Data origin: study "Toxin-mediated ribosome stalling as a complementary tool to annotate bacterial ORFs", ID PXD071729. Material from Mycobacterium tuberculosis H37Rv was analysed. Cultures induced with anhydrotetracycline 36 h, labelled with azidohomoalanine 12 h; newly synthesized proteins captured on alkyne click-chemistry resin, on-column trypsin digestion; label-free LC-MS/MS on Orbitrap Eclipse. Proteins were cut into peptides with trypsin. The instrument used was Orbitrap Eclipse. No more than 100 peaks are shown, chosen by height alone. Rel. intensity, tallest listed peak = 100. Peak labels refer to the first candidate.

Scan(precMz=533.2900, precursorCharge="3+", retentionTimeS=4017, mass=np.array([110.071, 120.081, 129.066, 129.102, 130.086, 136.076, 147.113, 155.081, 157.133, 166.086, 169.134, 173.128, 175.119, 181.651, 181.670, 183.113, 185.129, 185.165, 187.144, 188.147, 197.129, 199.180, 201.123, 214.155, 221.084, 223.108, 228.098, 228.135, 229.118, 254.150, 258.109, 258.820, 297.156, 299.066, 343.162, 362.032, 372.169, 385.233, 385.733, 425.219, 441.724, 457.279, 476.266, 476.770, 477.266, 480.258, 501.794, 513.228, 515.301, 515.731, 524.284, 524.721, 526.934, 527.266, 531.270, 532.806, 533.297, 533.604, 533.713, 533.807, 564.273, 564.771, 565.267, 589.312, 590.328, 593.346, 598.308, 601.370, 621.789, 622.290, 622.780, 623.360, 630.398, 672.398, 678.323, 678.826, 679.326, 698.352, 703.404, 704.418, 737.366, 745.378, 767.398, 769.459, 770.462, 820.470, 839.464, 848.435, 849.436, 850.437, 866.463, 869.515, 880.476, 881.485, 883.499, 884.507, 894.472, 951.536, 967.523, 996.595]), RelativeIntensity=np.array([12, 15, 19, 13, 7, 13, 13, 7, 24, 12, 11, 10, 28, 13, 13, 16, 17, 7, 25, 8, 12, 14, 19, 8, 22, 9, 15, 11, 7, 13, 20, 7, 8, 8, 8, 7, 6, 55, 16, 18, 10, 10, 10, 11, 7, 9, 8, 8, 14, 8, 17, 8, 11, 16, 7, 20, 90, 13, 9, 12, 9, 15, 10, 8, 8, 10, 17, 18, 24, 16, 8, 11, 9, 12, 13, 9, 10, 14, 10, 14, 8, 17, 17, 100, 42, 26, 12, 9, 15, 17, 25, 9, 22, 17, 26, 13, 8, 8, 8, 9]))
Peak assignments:
769.46 y7+
385.23 y7++
770.46 y7+ iso1
883.50 y8+
866.46 y8-NH3+
258.11 b3+
129.07 b2+
601.37 y5+
524.28 internal PAQQV
385.73 y7++ iso1
147.11 y1+
129.10 y1-H2O+
884.51 y8+ iso1
672.40 y6+
173.13 y3++
996.60 y9+
297.16 internal PAQ
513.23 b6-H2O+
130.09 y1-NH3+
Best candidate: GAEVSSALNPAQQVVK - near certain
Mods: none; Molecular formula: C68H116N20O24; Precursor mass error: +0.6 ppm; Source protein: Signal recognition particle protein (ffh, P9WGD7); Order not shown by the fragments: G1-A2, V4-A7